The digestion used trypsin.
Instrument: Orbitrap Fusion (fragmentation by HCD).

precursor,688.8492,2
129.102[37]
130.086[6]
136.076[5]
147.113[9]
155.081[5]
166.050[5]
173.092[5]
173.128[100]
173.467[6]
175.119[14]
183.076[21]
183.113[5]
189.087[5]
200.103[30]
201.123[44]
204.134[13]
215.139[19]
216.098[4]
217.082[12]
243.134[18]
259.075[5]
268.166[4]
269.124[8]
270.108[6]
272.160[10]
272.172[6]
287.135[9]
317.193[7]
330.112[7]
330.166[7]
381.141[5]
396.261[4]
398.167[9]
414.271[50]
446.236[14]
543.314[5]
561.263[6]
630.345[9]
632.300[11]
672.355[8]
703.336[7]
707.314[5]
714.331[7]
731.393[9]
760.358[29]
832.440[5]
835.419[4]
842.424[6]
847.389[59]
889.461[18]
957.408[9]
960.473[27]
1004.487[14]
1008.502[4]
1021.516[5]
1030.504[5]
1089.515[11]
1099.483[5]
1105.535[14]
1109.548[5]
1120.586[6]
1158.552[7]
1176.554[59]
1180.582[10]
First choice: TVATDGTTSEPLGK
Probability correct: 0.99
PTMs: none
Intensity explained: 44%
Backbone bonds with an ion: 11 of 13
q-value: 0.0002
Residues the ladder does not order: T1-V2, P11-L12
Interpreted peaks:
y1: 147.11
y2: 204.13
y4: 414.27
y5: 543.31
y6: 630.35
y7: 731.39
y8: 832.44
y9: 889.46
y10: 1004.49
y11: 1105.54
b2: 201.12
b3: 272.16
y1-H2O: 129.10
y1-NH3: 130.09
y4-H2O: 396.26
y12-H2O: 1158.55
b2-H2O: 183.11
a2: 173.13
internal AT-H2O: 155.08
internal AT: 173.09
internal TS: 189.09
internal TD: 217.08
internal PLG: 268.17
Probable co-eluting peptide: AQSELSGAADEAAR (2+), giving y1 175.12, b2 200.10, b3 287.14, y3 317.19, y4 446.24, y5 561.26, y6 632.30, y7 703.34, y8 760.36, y9 847.39, y10 960.47, y11 1089.52, y12 1176.55